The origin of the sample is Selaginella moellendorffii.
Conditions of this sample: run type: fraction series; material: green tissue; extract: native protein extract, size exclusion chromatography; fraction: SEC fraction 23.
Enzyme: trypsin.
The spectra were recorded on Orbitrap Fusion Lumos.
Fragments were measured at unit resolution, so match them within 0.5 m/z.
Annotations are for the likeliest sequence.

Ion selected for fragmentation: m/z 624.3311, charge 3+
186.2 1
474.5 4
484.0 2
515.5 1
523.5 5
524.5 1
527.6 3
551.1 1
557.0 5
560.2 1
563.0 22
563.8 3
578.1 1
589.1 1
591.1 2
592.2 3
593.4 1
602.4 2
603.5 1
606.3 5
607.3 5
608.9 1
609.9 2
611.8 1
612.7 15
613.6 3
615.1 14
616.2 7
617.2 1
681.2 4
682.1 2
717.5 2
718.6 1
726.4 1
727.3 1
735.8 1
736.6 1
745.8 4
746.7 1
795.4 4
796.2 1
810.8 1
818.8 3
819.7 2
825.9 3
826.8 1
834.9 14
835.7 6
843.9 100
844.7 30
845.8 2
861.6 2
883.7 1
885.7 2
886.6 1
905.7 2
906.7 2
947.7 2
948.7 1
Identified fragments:
484.0: b9 2+
527.6: b10 2+
563.0: y15 3+
681.2: y12 2+
745.8: y13 2+
818.8: y7
819.7: y7 isotope
834.9: y15-H2O 2+
843.9: y15 2+
905.7: y8
Proposed peptides:
1. GKPVEGFNHSTTTLLNR	confident
PTMs: none; Formula: C81H131N25O26; Monoisotopic mass: 1869.9697 Da; Explained intensity: 50%; Bonds covered: 5 of 16; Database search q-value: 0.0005; Organism: Selaginella moellendorffii; Precursor neutral mass: 1869.971 Da; Residues the ladder does not order: G1-K2, P3-V4, G6-H9, T11-R17